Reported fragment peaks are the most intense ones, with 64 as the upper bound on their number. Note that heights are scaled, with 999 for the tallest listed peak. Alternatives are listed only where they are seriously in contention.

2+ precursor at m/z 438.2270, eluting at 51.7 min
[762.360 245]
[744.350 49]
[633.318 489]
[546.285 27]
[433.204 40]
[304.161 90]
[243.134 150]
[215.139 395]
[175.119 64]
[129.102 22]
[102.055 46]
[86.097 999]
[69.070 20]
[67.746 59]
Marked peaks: imm. L/I (86.097); imm. E (102.055); y1 (175.119); a2 (215.139); b2 (243.134); y2 (304.161); y3 (433.204); y4 (546.285); y5 (633.318); y6-H2O (744.350); y6 (762.360)
Best match: IESLEER
Estimated confidence: high, 99%
Modified residues: none
Molecular formula: C36H62N10O15
Theoretical neutral mass: 874.4396 Da
Error: -0.2 ppm
Matched intensity: 96%
Protein match: Serine--tRNA ligase (serS, Q88FT2)
Residues: 30-36
Species: Pseudomonas putida
Order not fixed by the main ion series: none

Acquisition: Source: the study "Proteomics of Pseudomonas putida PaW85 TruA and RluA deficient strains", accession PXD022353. Source organism: Pseudomonas putida KT2440. Digestion was done with trypsin. Mass spectrometer: LTQ Orbitrap XL.